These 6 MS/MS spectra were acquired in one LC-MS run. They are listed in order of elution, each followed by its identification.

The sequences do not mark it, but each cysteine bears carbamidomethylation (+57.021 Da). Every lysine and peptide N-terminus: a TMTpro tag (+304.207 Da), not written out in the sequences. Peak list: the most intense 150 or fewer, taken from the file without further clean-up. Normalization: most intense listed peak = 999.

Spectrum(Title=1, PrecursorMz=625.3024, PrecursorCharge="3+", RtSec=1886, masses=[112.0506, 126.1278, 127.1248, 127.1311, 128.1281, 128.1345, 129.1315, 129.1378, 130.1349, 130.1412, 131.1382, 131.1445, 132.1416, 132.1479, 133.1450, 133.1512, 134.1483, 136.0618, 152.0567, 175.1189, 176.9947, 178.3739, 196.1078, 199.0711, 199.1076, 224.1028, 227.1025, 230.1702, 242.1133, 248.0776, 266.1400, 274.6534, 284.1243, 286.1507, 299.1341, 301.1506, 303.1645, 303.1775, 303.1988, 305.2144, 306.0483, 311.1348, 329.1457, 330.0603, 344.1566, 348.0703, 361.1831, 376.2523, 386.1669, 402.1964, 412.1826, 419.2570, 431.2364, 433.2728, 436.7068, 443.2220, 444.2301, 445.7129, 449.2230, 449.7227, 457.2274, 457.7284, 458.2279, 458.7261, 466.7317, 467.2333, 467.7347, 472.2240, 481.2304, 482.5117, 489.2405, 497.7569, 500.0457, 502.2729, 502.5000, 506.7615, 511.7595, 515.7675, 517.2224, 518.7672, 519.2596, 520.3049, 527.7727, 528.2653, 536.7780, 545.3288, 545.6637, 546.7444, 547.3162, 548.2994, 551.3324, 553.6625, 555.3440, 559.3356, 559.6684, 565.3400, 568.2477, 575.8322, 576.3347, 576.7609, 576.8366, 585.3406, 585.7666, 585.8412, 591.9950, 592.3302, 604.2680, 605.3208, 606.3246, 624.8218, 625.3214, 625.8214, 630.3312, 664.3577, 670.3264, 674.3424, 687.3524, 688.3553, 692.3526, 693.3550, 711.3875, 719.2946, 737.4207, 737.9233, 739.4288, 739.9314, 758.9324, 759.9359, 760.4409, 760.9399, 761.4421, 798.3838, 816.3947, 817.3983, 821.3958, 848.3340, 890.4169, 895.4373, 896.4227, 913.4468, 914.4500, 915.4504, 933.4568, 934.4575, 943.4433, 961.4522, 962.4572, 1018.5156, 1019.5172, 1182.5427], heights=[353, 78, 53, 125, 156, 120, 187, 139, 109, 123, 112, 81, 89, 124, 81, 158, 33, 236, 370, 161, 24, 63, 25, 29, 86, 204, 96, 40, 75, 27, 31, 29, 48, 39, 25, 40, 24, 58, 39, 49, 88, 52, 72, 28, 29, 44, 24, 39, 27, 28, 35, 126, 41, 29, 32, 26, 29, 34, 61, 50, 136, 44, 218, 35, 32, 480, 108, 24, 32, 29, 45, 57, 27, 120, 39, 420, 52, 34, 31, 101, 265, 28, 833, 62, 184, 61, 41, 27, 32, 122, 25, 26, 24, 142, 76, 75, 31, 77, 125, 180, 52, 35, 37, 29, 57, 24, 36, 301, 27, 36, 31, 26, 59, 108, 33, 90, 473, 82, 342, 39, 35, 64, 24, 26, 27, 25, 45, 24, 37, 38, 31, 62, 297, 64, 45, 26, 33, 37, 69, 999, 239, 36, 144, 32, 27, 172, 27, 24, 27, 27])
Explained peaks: 126.1278 is reporter ion, 127.1248 is reporter ion, 127.1311 is reporter ion, 128.1281 is reporter ion, 128.1345 is reporter ion, 129.1315 is reporter ion, 129.1378 is reporter ion, 130.1349 is reporter ion, 130.1412 is reporter ion, 131.1382 is reporter ion, 131.1445 is reporter ion, 132.1416 is reporter ion, 132.1479 is reporter ion, 133.1450 is reporter ion, 133.1512 is reporter ion, 134.1483 is reporter ion, 175.1189 is y1, 284.1243 is internal PEG, 286.1507 is y2-NH3, 303.1775 is y2, 305.2144 is tag ion, 386.1669 is internal EGQA, 412.1826 is internal PEGQ, 419.2570 is b1, 431.2364 is y3, 457.2274 is y8++, 457.7284 is y8++ M+1, 502.2729 is y4, 520.3049 is a2, 548.2994 is b2, 605.3208 is b3, 606.3246 is b3 M+1, 630.3312 is y5, 664.3577 is a4, 670.3264 is y6-NH3, 674.3424 is b4-H2O, 687.3524 is y6, 688.3553 is y6 M+1, 692.3526 is b4, 693.3550 is b4 M+1, 798.3838 is y7-H2O, 816.3947 is y7, 817.3983 is y7 M+1, 821.3958 is b5, 890.4169 is b6, 895.4373 is y8-H2O, 896.4227 is y8-NH3, 913.4468 is y8, 914.4500 is y8 M+1, 915.4504 is y8 M+2, 933.4568 is a7, 934.4575 is a7 M+1, 943.4433 is b7-H2O, 961.4522 is b7, 962.4572 is b7 M+1, 1182.5427 is y11
Sequence: NEGSES(-h2o)APEGQAQQR - strong

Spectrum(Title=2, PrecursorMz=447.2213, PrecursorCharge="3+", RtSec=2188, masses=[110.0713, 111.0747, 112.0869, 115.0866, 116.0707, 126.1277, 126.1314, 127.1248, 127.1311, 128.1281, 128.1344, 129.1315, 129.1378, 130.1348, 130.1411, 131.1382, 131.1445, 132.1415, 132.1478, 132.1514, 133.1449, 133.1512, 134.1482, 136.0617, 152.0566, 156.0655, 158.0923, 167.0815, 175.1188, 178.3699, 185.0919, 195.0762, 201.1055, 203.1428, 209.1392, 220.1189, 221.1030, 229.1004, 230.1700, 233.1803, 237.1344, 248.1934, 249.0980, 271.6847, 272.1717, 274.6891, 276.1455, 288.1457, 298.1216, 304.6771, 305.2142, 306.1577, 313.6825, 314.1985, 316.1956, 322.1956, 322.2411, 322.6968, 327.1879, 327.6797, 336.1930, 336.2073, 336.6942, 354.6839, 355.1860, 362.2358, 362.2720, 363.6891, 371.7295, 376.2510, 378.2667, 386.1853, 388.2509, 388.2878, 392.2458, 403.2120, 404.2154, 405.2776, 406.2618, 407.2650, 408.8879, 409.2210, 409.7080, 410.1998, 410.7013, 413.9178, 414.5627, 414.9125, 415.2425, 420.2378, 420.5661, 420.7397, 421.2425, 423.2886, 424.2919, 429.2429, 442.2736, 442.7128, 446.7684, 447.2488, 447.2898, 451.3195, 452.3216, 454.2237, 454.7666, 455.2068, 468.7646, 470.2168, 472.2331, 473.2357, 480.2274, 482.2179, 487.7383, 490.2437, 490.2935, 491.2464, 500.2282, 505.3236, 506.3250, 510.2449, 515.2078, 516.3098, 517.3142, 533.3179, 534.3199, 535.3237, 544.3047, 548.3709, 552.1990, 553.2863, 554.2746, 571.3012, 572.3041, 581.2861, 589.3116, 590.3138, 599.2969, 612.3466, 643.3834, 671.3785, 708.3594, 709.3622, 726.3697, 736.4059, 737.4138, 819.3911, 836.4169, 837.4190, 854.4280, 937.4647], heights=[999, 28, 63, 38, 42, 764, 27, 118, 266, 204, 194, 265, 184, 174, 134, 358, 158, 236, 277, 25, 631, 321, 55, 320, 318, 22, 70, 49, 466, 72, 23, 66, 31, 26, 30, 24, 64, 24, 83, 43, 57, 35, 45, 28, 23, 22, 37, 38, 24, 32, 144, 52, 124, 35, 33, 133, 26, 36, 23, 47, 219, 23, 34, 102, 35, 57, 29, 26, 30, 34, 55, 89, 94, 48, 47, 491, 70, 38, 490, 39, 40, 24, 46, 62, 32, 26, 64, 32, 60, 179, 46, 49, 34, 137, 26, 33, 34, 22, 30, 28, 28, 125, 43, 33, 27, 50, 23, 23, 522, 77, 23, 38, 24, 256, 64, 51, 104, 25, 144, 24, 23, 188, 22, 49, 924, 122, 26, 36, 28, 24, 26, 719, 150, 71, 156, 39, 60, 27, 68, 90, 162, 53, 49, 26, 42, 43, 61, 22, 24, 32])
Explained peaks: 110.0713 is Imm-H, 111.0747 is Imm-H M+1, 112.0869 is Imm-R-NH3, 126.1277 is reporter ion, 126.1314 is reporter ion, 127.1248 is reporter ion, 127.1311 is reporter ion, 128.1281 is reporter ion, 128.1344 is reporter ion, 129.1315 is reporter ion, 129.1378 is reporter ion, 130.1348 is reporter ion, 130.1411 is reporter ion, 131.1382 is reporter ion, 131.1445 is reporter ion, 132.1415 is reporter ion, 132.1478 is reporter ion, 132.1514 is reporter ion, 133.1449 is reporter ion, 133.1512 is reporter ion, 134.1482 is reporter ion, 158.0923 is y1-NH3, 175.1188 is y1, 201.1055 is internal PM-CO, 209.1392 is internal HV-CO, 229.1004 is internal PM, 237.1344 is internal HV, 305.2142 is tag ion, 306.1577 is y2, 327.1879 is b3-H2O++, 327.6797 is b3-NH3++, 336.1930 is b3++, 336.6942 is b3++ M+1, 354.6839 is y6-H3PO4++, 355.1860 is y6-H3PO4++ M+1, 378.2667 is a1, 386.1853 is y3-NH3, 403.2120 is y3, 404.2154 is y3 M+1, 406.2618 is b1, 407.2650 is b1 M+1, 414.5627 is precursor-H3PO4+++, 420.2378 is b5-H3PO4++, 420.7397 is b5-H3PO4++ M+1, 421.2425 is b5-H3PO4++ M+2, 468.7646 is b6-H3PO4++, 472.2331 is y4-H3PO4, 473.2357 is y4-H3PO4 M+1, 506.3250 is a2, 516.3098 is b2-H2O, 517.3142 is b2-H2O M+1, 534.3199 is b2, 535.3237 is b2 M+1, 552.1990 is y4-H2O, 571.3012 is y5-H3PO4, 572.3041 is y5-H3PO4 M+1, 643.3834 is a3, 671.3785 is b3, 708.3594 is y6-H3PO4, 709.3622 is y6-H3PO4 M+1, 836.4169 is y7-H3PO4, 837.4190 is y7-H3PO4 M+1
Sequence: TQHVS(ph)PMR - very strong

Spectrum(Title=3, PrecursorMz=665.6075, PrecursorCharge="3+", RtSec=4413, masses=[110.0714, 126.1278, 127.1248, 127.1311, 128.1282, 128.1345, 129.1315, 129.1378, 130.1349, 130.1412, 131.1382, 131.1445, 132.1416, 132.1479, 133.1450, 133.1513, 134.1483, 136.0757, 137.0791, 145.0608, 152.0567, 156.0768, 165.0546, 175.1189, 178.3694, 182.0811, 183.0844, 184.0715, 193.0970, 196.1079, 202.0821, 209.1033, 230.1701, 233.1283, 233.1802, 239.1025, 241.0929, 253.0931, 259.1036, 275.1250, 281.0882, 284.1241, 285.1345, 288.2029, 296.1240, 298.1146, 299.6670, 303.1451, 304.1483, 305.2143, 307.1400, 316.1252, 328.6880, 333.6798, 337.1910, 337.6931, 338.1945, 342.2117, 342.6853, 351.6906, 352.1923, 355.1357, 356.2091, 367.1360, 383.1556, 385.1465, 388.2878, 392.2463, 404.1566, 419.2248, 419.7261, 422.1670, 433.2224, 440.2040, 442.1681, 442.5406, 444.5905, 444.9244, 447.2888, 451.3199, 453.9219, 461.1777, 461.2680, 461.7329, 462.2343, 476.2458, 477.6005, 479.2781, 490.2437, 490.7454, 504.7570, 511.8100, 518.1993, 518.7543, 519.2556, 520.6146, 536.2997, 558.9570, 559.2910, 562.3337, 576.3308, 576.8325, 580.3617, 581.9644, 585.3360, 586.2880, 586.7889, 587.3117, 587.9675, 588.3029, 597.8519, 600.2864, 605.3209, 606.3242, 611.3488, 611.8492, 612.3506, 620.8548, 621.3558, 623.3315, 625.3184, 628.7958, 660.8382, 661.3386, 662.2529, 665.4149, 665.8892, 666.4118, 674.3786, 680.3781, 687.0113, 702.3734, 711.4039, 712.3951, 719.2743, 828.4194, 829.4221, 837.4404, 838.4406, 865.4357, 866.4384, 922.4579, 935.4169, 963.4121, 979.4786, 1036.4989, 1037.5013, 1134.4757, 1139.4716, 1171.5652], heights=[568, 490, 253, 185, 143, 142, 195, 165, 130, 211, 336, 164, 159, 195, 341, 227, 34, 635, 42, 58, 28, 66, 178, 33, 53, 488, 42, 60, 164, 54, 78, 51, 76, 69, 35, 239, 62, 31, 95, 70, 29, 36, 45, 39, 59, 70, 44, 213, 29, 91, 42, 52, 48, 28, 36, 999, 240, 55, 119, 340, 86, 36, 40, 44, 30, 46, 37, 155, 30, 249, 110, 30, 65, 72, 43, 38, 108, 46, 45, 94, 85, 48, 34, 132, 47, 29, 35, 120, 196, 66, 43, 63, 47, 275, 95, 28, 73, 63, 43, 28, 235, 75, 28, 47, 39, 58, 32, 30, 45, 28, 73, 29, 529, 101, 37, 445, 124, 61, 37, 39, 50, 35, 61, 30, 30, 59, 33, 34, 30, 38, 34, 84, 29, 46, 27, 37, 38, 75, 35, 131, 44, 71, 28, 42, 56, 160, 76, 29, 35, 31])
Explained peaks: 126.1278 is reporter ion, 127.1248 is reporter ion, 127.1311 is reporter ion, 128.1282 is reporter ion, 128.1345 is reporter ion, 129.1315 is reporter ion, 129.1378 is reporter ion, 130.1349 is reporter ion, 130.1412 is reporter ion, 131.1382 is reporter ion, 131.1445 is reporter ion, 132.1416 is reporter ion, 132.1479 is reporter ion, 133.1450 is reporter ion, 133.1513 is reporter ion, 134.1483 is reporter ion, 136.0757 is Imm-Y, 137.0791 is Imm-Y M+1, 182.0811 is y1, 183.0844 is y1 M+1, 184.0715 is internal GSG-H2O, 202.0821 is internal GSG, 239.1025 is y2, 259.1036 is internal GSGG, 296.1240 is y3, 305.2143 is tag ion, 383.1556 is y4, 392.2463 is b1, 422.1670 is y5-H2O, 461.2680 is b2-H2O, 479.2781 is b2, 536.2997 is b3, 605.3209 is b4-H3PO4, 606.3242 is b4-H3PO4 M+1, 702.3734 is b5-H3PO4, 865.4357 is b6-H3PO4, 866.4384 is b6-H3PO4 M+1, 922.4579 is b7-H3PO4, 935.4169 is a6, 963.4121 is b6, 979.4786 is b8-H3PO4, 1036.4989 is b9-H3PO4, 1037.5013 is b9-H3PO4 M+1, 1134.4757 is b9
Sequence: SSGS(ph)PYGGGYGSGGGSGGY - very strong

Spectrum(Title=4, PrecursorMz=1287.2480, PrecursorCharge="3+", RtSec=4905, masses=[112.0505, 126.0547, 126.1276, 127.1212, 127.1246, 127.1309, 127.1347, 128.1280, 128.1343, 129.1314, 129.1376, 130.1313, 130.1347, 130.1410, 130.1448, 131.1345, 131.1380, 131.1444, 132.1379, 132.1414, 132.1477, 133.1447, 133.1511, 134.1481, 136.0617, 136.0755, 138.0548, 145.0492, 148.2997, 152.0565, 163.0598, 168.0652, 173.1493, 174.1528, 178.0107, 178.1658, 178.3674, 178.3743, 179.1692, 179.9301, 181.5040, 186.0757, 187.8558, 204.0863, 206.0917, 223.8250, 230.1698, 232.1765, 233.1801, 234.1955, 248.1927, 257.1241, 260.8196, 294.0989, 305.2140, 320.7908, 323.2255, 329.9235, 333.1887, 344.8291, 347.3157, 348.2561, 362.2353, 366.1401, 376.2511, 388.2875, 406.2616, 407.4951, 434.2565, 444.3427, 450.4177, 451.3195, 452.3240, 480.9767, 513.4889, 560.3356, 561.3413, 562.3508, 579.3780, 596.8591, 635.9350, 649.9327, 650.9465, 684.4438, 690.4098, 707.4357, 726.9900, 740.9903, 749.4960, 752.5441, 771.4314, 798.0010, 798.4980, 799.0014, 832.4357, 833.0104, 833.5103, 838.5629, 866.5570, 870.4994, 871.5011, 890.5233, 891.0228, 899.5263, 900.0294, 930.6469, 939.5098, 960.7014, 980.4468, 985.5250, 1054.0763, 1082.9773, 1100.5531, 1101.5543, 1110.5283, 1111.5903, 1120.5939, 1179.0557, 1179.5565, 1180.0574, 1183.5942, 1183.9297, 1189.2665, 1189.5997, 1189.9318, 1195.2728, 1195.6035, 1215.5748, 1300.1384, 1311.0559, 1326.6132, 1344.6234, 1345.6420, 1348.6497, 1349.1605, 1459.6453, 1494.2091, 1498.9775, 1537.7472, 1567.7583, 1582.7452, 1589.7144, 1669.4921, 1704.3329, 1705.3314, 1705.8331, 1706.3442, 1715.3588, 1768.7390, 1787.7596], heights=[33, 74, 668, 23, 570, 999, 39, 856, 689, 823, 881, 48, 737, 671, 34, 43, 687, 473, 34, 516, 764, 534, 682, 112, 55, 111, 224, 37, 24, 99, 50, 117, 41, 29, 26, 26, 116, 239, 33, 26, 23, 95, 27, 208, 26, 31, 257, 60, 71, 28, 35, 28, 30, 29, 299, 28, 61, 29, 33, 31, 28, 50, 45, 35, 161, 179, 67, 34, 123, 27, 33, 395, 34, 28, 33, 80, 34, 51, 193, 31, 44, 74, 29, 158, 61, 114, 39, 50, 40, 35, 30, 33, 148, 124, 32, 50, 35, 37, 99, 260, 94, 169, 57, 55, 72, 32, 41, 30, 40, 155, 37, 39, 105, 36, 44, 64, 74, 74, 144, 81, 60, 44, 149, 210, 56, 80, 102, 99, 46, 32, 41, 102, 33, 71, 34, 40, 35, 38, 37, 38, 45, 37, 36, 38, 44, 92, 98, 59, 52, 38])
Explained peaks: 126.1276 is reporter ion, 127.1212 is reporter ion, 127.1246 is reporter ion, 127.1309 is reporter ion, 127.1347 is reporter ion, 128.1280 is reporter ion, 128.1343 is reporter ion, 129.1314 is reporter ion, 129.1376 is reporter ion, 130.1313 is reporter ion, 130.1347 is reporter ion, 130.1410 is reporter ion, 130.1448 is reporter ion, 131.1345 is reporter ion, 131.1380 is reporter ion, 131.1444 is reporter ion, 132.1379 is reporter ion, 132.1414 is reporter ion, 132.1477 is reporter ion, 133.1447 is reporter ion, 133.1511 is reporter ion, 134.1481 is reporter ion, 136.0755 is Imm-Y, 305.2140 is tag ion, 406.2616 is a1, 434.2565 is b1, 451.3195 is y1, 452.3240 is y1 M+1, 562.3508 is y2-NH3, 579.3780 is y2, 649.9327 is b3++, 684.4438 is b4-H3PO4++, 690.4098 is y3-NH3, 707.4357 is y3, 740.9903 is b5-H3PO4++, 798.4980 is b6-H3PO4++, 799.0014 is b6-H3PO4++ M+1, 838.5629 is a2, 866.5570 is b2, 870.4994 is y4, 871.5011 is y4 M+1, 939.5098 is b8-H3PO4++, 985.5250 is y5, 1100.5531 is y6, 1101.5543 is y6 M+1, 1215.5748 is y7, 1326.6132 is y8-H2O, 1344.6234 is y8, 1459.6453 is y9
Sequence: EKKS(ph)LDS(ph)DES(ph)EDEDDDYQQK - very strong

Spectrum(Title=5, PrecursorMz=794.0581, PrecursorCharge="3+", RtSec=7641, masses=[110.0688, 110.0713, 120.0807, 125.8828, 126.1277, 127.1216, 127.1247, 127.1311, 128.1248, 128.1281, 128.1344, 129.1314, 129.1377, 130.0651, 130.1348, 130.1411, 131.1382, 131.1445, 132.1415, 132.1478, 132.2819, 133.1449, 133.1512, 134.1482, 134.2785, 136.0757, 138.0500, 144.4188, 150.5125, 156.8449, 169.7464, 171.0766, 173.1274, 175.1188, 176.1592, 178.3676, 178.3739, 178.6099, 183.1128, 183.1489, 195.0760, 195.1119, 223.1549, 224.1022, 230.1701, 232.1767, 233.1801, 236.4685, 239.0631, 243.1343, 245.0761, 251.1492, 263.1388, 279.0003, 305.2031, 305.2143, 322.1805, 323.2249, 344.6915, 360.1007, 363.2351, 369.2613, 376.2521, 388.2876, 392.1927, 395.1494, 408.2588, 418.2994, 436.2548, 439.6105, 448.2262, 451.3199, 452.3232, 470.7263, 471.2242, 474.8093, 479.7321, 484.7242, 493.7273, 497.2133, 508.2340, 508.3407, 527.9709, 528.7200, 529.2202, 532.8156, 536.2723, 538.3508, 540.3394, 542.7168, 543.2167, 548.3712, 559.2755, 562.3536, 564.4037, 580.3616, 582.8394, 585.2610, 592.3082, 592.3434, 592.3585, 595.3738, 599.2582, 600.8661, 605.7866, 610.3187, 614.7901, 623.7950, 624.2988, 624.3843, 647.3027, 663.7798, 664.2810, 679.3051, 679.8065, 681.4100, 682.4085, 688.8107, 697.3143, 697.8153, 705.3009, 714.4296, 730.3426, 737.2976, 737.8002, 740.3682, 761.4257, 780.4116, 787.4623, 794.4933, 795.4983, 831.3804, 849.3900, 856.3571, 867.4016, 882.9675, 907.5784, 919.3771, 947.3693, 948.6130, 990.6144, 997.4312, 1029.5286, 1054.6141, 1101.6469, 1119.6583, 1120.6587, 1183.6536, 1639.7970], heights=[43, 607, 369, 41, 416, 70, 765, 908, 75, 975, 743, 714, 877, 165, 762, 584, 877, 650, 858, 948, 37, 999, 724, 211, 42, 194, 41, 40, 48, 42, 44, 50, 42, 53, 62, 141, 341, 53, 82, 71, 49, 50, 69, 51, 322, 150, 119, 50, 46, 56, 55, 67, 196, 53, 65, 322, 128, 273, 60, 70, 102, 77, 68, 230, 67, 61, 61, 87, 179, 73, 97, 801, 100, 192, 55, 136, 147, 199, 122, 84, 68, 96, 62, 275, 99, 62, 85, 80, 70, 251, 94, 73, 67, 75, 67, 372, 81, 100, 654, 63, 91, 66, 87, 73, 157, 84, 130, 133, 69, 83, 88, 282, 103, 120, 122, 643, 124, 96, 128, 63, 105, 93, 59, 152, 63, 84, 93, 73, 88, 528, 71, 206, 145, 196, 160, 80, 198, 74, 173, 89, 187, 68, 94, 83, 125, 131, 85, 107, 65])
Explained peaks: 110.0713 is Imm-H, 126.1277 is reporter ion, 127.1216 is reporter ion, 127.1247 is reporter ion, 127.1311 is reporter ion, 128.1248 is reporter ion, 128.1281 is reporter ion, 128.1344 is reporter ion, 129.1314 is reporter ion, 129.1377 is reporter ion, 130.1348 is reporter ion, 130.1411 is reporter ion, 131.1382 is reporter ion, 131.1445 is reporter ion, 132.1415 is reporter ion, 132.1478 is reporter ion, 133.1449 is reporter ion, 133.1512 is reporter ion, 134.1482 is reporter ion, 305.2143 is tag ion, 395.1494 is internal PCH, 408.2588 is a1, 436.2548 is b1, 451.3199 is y1, 452.3232 is y1 M+1, 493.7273 is b6-H3PO4++, 508.2340 is internal PCHI, 542.7168 is b6++, 543.2167 is b6++ M+1, 562.3536 is y2-H2O, 580.3616 is y2, 592.3082 is b3-H3PO4, 599.2582 is b7++, 614.7901 is b8-H3PO4++, 663.7798 is b8++, 664.2810 is b8++ M+1, 681.4100 is y3, 682.4085 is y3 M+1, 737.2976 is b9++, 737.8002 is b9++ M+1, 849.3900 is b5-H3PO4, 907.5784 is y5, 919.3771 is a5, 947.3693 is b5, 990.6144 is y6-CH4SO, 1054.6141 is y6, 1119.6583 is y7-CH4SO, 1120.6587 is y7-CH4SO M+1, 1183.6536 is y7
Sequence: MSS(ph)PCHIEM(ox)ILTEK - strong; MS(ph)SPCHIEM(ox)ILTEK - very weak
The peaks do not settle the modification site.

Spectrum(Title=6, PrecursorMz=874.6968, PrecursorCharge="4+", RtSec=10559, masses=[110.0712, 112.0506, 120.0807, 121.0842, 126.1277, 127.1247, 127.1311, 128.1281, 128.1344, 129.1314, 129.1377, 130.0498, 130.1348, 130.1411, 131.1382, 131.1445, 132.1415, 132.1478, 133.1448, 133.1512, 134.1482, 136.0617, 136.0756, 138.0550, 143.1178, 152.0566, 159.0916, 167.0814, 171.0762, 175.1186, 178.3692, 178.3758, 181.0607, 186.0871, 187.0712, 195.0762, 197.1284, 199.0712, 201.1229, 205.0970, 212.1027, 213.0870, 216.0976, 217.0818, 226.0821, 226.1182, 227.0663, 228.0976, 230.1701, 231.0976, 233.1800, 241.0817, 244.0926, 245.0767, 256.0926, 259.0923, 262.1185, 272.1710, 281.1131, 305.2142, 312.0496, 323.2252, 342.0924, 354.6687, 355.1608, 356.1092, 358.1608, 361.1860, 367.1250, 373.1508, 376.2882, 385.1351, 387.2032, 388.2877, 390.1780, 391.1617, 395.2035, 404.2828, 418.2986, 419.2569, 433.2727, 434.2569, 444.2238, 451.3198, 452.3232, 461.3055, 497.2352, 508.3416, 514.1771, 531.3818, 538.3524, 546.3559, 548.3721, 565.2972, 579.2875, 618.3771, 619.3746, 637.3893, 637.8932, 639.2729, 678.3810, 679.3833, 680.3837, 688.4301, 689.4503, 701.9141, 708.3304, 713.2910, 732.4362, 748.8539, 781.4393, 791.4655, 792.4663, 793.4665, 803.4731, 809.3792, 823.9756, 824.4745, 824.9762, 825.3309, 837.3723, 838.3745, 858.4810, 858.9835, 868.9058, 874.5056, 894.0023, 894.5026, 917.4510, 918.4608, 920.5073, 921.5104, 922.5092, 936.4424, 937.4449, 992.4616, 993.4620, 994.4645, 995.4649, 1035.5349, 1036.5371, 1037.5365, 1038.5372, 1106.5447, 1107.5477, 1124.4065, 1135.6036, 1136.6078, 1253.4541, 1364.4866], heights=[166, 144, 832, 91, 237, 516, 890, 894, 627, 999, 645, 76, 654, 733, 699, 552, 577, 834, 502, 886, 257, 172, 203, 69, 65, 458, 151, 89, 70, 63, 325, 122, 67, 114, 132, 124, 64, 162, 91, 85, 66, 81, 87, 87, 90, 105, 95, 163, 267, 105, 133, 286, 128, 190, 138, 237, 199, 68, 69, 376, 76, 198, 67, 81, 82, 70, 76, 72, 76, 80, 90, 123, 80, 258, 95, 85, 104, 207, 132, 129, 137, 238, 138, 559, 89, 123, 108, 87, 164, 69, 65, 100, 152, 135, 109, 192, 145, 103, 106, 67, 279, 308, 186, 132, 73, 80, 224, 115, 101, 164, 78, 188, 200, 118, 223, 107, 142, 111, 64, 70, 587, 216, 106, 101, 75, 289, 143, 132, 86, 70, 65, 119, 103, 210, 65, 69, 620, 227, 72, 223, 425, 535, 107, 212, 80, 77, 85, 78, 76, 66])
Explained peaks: 120.0807 is Imm-F, 121.0842 is Imm-F M+1, 126.1277 is reporter ion, 127.1247 is reporter ion, 127.1311 is reporter ion, 128.1281 is reporter ion, 128.1344 is reporter ion, 129.1314 is reporter ion, 129.1377 is reporter ion, 130.1348 is reporter ion, 130.1411 is reporter ion, 131.1382 is reporter ion, 131.1445 is reporter ion, 132.1415 is reporter ion, 132.1478 is reporter ion, 133.1448 is reporter ion, 133.1512 is reporter ion, 134.1482 is reporter ion, 305.2142 is tag ion, 358.1608 is internal EEV, 373.1508 is internal FNE-H2O, 391.1617 is internal FNE, 419.2569 is b1, 451.3198 is y1, 452.3232 is y1 M+1, 579.2875 is b2, 637.3893 is y5++, 637.8932 is y5++ M+1, 701.9141 is y6++, 708.3304 is b3, 809.3792 is a4, 823.9756 is y8++, 824.4745 is y8++ M+1, 824.9762 is y8++ M+2, 837.3723 is b4, 838.3745 is b4 M+1, 858.4810 is y9-H3PO4++, 858.9835 is y9-H3PO4++ M+1, 894.0023 is y10-H3PO4++, 894.5026 is y10-H3PO4++ M+1, 936.4424 is b5, 937.4449 is b5 M+1, 993.4620 is b6, 994.4645 is b6 M+1, 995.4649 is b6 M+2, 1106.5447 is b7, 1107.5477 is b7 M+1
Sequence: NCEEVGLFNELAS(ph)PFENEFKK picked at isotope +2 - very strong

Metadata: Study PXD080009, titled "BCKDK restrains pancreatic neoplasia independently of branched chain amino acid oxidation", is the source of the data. Sample: Mus musculus. Conditions of this sample: material: pancreas tissue; extract: phosphopeptide enrichment (Fe-NTA). Digestion protease: trypsin. The spectra come from Orbitrap Fusion Lumos, and fragmentation was by HCD.